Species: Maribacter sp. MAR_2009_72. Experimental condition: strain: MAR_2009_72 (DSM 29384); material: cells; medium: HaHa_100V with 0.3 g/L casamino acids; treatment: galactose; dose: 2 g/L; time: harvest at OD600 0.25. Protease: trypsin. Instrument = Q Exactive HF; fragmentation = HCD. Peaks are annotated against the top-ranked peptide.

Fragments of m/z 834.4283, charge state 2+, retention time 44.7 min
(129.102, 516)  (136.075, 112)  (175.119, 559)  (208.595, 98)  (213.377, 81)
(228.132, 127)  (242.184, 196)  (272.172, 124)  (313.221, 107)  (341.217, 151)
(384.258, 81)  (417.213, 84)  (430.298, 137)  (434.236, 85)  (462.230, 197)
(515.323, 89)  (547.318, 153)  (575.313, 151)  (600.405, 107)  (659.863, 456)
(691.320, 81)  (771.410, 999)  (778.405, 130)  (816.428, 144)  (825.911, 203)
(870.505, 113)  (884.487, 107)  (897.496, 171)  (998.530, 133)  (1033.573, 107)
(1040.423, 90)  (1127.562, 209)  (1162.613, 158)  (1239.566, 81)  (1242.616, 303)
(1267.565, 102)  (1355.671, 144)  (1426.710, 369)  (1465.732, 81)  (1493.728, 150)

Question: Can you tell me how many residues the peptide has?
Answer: 13 residues in total.

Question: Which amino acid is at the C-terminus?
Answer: It is arginine (R).

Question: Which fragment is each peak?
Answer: 175.12 = y(1) +R; 515.32 = y(4) +NIL; 870.51 = y(7) +QNI; 1033.57 = y(8) +Y; 1162.61 = y(9) +E; 659.86 = y(10)²⁺ +R; 1040.42 = b(8); 1267.57 = b(10) +IN; 1493.73 = b(12) +IL; 384.26 = y(3)-NH3; 1239.57 = a(10); 1465.73 = a(12); 825.91 = precursor-NH3²⁺; 341.22 = internal-INI; 136.08 = imm. Y

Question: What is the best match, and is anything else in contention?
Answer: AYDREYQNINILR (99%)

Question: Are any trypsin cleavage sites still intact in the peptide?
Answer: 1, located after R4.